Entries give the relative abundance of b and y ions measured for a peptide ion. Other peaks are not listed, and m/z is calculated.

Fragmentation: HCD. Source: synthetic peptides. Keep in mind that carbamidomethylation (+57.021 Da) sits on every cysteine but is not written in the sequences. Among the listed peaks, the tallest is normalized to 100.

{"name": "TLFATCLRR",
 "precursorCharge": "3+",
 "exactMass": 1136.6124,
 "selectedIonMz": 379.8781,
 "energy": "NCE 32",
 "data": [[175.119, 45, "y1"], [215.139, 10, "b2"], [302.671, 3, "y4 2+"], [353.195, 9, "y5 2+"], [388.713, 23, "y6 2+"], [462.248, 100, "y7 2+"], [518.790, 7, "y8 2+"], [604.335, 3, "y4"], [705.382, 4, "y5"]]}

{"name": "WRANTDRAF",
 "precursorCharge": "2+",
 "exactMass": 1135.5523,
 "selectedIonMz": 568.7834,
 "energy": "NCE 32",
 "data": [[166.086, 100, "y1"], [237.123, 26, "y2"], [343.188, 9, "b2"], [393.224, 61, "y3"], [450.725, 63, "b7 2+"], [486.244, 15, "b8 2+"], [744.342, 78, "b6"], [794.379, 73, "y7"]]}

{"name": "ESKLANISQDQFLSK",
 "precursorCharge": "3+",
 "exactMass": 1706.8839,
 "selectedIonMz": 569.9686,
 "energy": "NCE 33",
 "data": [[147.113, 58, "y1"], [173.092, 11, "b3 2+"], [217.082, 11, "b2"], [234.145, 60, "y2"], [347.229, 17, "y3"], [494.297, 31, "y4"], [529.298, 10, "b5"], [622.356, 35, "y5"], [643.341, 72, "b6"], [737.383, 100, "y6"], [756.425, 30, "b7"], [865.441, 82, "y7"], [952.473, 78, "y8"]]}

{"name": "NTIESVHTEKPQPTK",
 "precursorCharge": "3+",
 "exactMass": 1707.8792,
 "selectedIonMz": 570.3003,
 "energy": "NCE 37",
 "data": [[147.113, 18, "y1"], [216.098, 40, "b2"], [248.160, 14, "y2"], [285.666, 2, "y5 2+"], [329.182, 4, "b3"], [345.213, 100, "y3"], [464.759, 5, "y8 2+"], [533.288, 58, "y9 2+"], [570.325, 58, "y5"], [582.822, 10, "y10 2+"], [626.338, 41, "y11 2+"], [682.844, 10, "b12 2+"], [690.859, 61, "y12 2+"], [698.420, 19, "y6"], [747.402, 40, "y13 2+"], [797.925, 5, "y14 2+"], [827.462, 23, "y7"], [928.510, 62, "y8"], [1065.569, 30, "y9"], [1164.637, 2, "y10"], [1251.669, 4, "y11"]]}

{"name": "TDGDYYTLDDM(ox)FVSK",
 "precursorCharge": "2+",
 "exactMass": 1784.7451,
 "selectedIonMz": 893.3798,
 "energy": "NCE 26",
 "data": [[147.113, 15, "y1"], [217.082, 22, "b2"], [234.145, 36, "y2"], [389.130, 42, "b4"], [552.194, 31, "b5"], [742.344, 19, "y6"], [857.371, 64, "y7"], [970.455, 48, "y8"], [1071.503, 100, "y9"], [1234.566, 71, "y10"], [1397.629, 27, "y11"]]}

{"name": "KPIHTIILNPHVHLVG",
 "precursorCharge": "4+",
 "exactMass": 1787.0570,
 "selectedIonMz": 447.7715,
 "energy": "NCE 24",
 "data": [[175.108, 30, "y2"], [238.653, 7, "b4 2+"], [288.192, 3, "y3"], [289.176, 8, "b5 2+"], [345.719, 11, "b6 2+"], [379.719, 9, "y7 2+"], [402.261, 4, "b7 2+"], [425.251, 2, "y4"], [436.741, 2, "y8 2+"], [438.263, 5, "y12 3+"], [458.803, 9, "b8 2+"], [476.298, 13, "b4"], [483.949, 6, "y13 3+"], [493.283, 9, "y9 2+"], [500.965, 100, "b13 3+"], [515.824, 6, "b9 2+"], [524.319, 6, "y5"], [538.659, 43, "b14 3+"], [549.825, 26, "y10 2+"], [553.995, 48, "y15 3+"], [577.346, 6, "b5"], [606.367, 8, "y11 2+"], [656.890, 3, "y12 2+"], [661.378, 3, "y6"], [682.414, 14, "b12 2+"], [690.430, 4, "b6"], [750.944, 66, "b13 2+"], [758.431, 6, "y7"]]}

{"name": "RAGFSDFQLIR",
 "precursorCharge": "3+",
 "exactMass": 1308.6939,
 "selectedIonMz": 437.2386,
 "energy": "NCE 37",
 "data": [[175.119, 40, "y1"], [201.147, 1, "y3 2+"], [228.146, 2, "b2"], [260.137, 1, "b5 2+"], [285.167, 22, "b3"], [288.203, 23, "y2"], [401.287, 52, "y3"], [432.235, 22, "b4"], [519.267, 12, "b5"], [529.346, 34, "y4"], [634.294, 100, "b6"], [676.414, 10, "y5"], [781.363, 5, "b7"], [791.441, 3, "y6"], [878.473, 1, "y7"], [909.421, 2, "b8"]]}

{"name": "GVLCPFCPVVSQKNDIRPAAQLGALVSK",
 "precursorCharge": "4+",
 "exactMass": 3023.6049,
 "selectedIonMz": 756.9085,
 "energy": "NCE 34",
 "data": [[147.113, 26, "y1"], [157.097, 47, "b2"], [234.145, 63, "y2"], [270.181, 68, "b3"], [333.213, 26, "y3"], [430.212, 15, "b4"], [446.297, 11, "y4"], [517.334, 4, "y5"], [574.356, 9, "y6"], [632.694, 5, "y18 3+"], [662.409, 72, "y13 2+"], [665.716, 6, "y19 3+"], [687.440, 4, "y7"], [719.922, 3, "y14 2+"], [731.090, 28, "y21 3+"], [776.944, 11, "y15 2+"], [784.434, 45, "y22 3+"], [833.456, 9, "y23 3+"], [840.991, 11, "y16 2+"], [860.446, 4, "b24 3+"], [865.807, 44, "y24 3+"], [905.021, 6, "y17 2+"], [919.151, 13, "y25 3+"], [948.537, 34, "y18 2+"], [998.071, 27, "y19 2+"], [1047.605, 8, "y20 2+"], [1054.625, 7, "y11"], [1096.131, 100, "y21 2+"], [1176.147, 18, "y22 2+"], [1249.681, 6, "y23 2+"], [1298.207, 5, "y24 2+"], [1323.811, 9, "y13"]]}

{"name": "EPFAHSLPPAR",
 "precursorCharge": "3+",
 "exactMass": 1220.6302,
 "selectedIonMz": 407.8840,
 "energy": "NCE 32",
 "data": [[172.108, 1, "y3 2+"], [175.119, 48, "y1"], [220.634, 30, "y4 2+"], [246.156, 7, "y2"], [343.209, 84, "y3"], [389.222, 10, "y7 2+"], [424.741, 5, "y8 2+"], [440.262, 100, "y4"], [498.275, 4, "y9 2+"], [553.346, 9, "y5"], [640.378, 25, "y6"], [777.437, 3, "y7"]]}

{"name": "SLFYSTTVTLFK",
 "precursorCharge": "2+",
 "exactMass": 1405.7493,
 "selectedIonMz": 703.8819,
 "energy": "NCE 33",
 "data": [[147.113, 8, "y1"], [201.123, 80, "b2"], [294.181, 21, "y2"], [348.192, 31, "b3"], [407.265, 15, "y3"], [508.313, 35, "y4"], [511.255, 2, "b4"], [598.287, 1, "b5"], [607.381, 12, "y5"], [699.335, 1, "b6"], [708.429, 16, "y6"], [800.383, 1, "b7"], [809.477, 26, "y7"], [896.509, 100, "y8"], [1059.572, 63, "y9"], [1206.641, 34, "y10"]]}

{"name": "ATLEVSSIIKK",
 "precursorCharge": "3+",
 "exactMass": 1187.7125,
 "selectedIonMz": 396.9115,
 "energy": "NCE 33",
 "data": [[147.113, 39, "y1"], [173.092, 39, "b2"], [194.650, 1, "y3 2+"], [251.192, 2, "y4 2+"], [275.208, 78, "y2"], [294.708, 4, "y5 2+"], [338.224, 12, "y6 2+"], [387.758, 7, "y7 2+"], [388.292, 58, "y3"], [415.219, 6, "b4"], [452.279, 4, "y8 2+"], [501.376, 21, "y4"], [508.821, 5, "y9 2+"], [514.287, 1, "b5"], [521.811, 1, "b10 2+"], [588.408, 37, "y5"], [675.440, 100, "y6"], [774.508, 66, "y7"], [903.551, 39, "y8"]]}

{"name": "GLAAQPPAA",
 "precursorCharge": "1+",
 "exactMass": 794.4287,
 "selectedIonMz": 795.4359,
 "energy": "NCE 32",
 "data": [[161.092, 1, "y2"], [171.113, 3, "b2"], [242.150, 9, "b3"], [258.145, 17, "y3"], [313.187, 5, "b4"], [355.198, 100, "y4"], [441.246, 2, "b5"], [483.256, 1, "y5"], [538.298, 2, "b6"], [706.388, 1, "b8"]]}

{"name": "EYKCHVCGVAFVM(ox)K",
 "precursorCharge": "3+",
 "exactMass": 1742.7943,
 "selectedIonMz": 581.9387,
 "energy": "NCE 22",
 "data": [[147.113, 15, "y1"], [294.148, 11, "y2"], [359.652, 14, "b5 2+"], [409.187, 18, "b6 2+"], [489.202, 16, "b7 2+"], [513.759, 17, "y9 2+"], [540.285, 13, "y4"], [567.247, 13, "b9 2+"], [611.322, 53, "y5"], [662.304, 37, "y11 2+"], [718.298, 15, "b5"], [725.834, 12, "b12 2+"], [726.351, 100, "y12 2+"], [767.412, 53, "y7"], [799.352, 53, "b13 2+"], [927.443, 60, "y8"]]}

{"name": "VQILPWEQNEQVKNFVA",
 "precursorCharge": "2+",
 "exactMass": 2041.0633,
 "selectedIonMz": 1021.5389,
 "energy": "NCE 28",
 "data": [[189.123, 1, "y2"], [228.134, 64, "b2"], [336.192, 1, "y3"], [341.218, 100, "b3"], [450.235, 1, "y4"], [454.302, 19, "b4"], [551.355, 1, "b5"], [578.330, 14, "y5"], [677.398, 3, "y6"], [737.434, 2, "b6"], [746.365, 1, "y12 2+"], [794.891, 19, "y13 2+"], [796.925, 1, "b13 2+"], [805.457, 2, "y7"], [851.433, 7, "y14 2+"], [853.947, 1, "b14 2+"], [866.477, 2, "b7"], [907.975, 1, "y15 2+"], [927.481, 6, "b15 2+"], [934.499, 2, "y8"], [977.015, 2, "b16 2+"], [1048.542, 3, "y9"], [1108.579, 1, "b9"], [1176.601, 3, "y10"], [1237.621, 2, "b10"], [1305.643, 4, "y11"], [1365.680, 1, "b11"], [1464.748, 2, "b12"], [1491.723, 2, "y12"], [1588.775, 40, "y13"], [1592.843, 1, "b13"], [1701.859, 5, "y14"], [1814.944, 1, "y15"]]}